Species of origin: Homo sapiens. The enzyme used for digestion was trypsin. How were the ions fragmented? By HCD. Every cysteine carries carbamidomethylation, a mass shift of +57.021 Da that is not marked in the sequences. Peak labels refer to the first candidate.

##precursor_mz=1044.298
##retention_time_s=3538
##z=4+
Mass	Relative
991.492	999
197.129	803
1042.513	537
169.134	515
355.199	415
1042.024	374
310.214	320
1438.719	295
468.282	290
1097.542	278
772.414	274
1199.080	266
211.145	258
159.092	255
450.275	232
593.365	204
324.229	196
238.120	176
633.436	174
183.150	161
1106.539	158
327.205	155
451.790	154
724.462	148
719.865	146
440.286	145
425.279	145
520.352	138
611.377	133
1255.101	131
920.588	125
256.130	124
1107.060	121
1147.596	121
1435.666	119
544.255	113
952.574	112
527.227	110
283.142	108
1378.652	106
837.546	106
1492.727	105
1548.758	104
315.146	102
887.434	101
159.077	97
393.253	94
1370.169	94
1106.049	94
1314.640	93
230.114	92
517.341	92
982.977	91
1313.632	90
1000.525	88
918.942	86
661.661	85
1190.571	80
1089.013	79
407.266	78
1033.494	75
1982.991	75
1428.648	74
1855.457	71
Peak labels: y3 = 393.253, y3(2+) = 197.129, y7 = 772.414, y8 = 887.434, y9 = 1000.525, y10 = 1147.596, y13 = 1438.719, y13(2+) = 719.865, y18(2+) = 991.492, y19(2+) = 1042.024, y20(2+) = 1106.049, y21(2+) = 1199.080, y23(2+) = 1313.632, y25(2+) = 1435.666, y27(2+) = 1548.758, b2 = 159.077, b3 = 256.130, b4 = 355.199, b5 = 468.282, y18-NH3(2+) = 982.977, y19-NH3(2+) = 1033.494, y20-NH3(2+) = 1097.542, y21-NH3(2+) = 1190.571, b3-H2O = 238.120, b5-H2O = 450.275, a4 = 327.205, a5 = 440.286, int IP-CO = 183.150, int IP = 211.145, int TQ = 230.114, int PGQ = 283.142, int PVI = 310.214, int QW = 315.146, int IPL = 324.229, int PVIP = 407.266, int PLLT = 425.279, int PVIPL = 520.352, int TQWQ = 544.255, int PLLTSV = 611.377, int PVIPLL = 633.436, W immonium = 159.092
Rank 1: GTPVIPLLTSVLLDETQWQTPGQFNPGHFLDANGHFVK
Certainty: 90%
Mods: none | Formula: C193H289N49O55 | Monoisotopic mass: 4173.1324 Da | Matched intensity: 71% | Taxon: Homo sapiens